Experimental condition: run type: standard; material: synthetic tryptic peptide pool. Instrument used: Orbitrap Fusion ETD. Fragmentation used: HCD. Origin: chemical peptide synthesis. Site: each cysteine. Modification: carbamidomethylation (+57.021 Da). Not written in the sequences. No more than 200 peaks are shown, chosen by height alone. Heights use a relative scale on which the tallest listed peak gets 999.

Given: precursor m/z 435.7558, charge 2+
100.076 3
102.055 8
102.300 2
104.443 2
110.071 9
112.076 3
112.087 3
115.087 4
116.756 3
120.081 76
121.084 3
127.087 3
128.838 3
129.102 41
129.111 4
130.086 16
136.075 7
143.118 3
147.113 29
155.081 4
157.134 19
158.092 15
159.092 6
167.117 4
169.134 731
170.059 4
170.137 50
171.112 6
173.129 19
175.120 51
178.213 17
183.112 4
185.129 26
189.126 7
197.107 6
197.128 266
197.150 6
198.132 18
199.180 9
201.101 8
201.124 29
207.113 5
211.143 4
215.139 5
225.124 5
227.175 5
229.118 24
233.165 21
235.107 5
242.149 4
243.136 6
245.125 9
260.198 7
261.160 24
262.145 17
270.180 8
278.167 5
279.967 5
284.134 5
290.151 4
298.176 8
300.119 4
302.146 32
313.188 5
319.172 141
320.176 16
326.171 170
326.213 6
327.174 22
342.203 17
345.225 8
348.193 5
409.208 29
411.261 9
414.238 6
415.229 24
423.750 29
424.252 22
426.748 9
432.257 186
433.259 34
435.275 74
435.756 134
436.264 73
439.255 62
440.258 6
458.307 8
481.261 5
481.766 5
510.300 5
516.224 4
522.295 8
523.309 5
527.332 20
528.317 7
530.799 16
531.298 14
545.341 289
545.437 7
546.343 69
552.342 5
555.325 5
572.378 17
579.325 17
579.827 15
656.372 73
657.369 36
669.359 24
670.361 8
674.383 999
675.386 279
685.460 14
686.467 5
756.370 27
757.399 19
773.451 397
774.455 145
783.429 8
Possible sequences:
1) PVELLGSR - 99%
Molecular formula: C38H67N11O12
Precursor error: -0.0 ppm
Marked peaks:
102.055: imm. E
112.087: imm. R-NH3
129.111: imm. R
143.118: int(LG-CO)
158.092: y1-NH3
169.134: a2
170.137: a2 M+1
171.112: int(LG)
175.120: y1
197.128: b2
198.132: b2 M+1
199.180: int(LL-CO)
201.124: int(VE-CO)
215.139: int(EL-CO)
225.124: int(EL-H2O)
227.175: int(LL)
229.118: int(VE)
243.136: int(EL)
245.125: y2-NH3
298.176: a3
302.146: y3-NH3
319.172: y3
320.176: y3 M+1
326.171: b3
327.174: b3 M+1
342.203: int(VEL)
411.261: a4
415.229: y4-NH3
426.748: precursor-H2O^2
432.257: y4
433.259: y4 M+1
435.756: precursor^2
436.264: precursor^2 M+1
439.255: b4
440.258: b4 M+1
527.332: y5-H2O
528.317: y5-NH3
545.341: y5
546.343: y5 M+1
552.342: b5
656.372: y6-H2O
657.369: y6-H2O M+1
674.383: y6
675.386: y6 M+1
773.451: y7
774.455: y7 M+1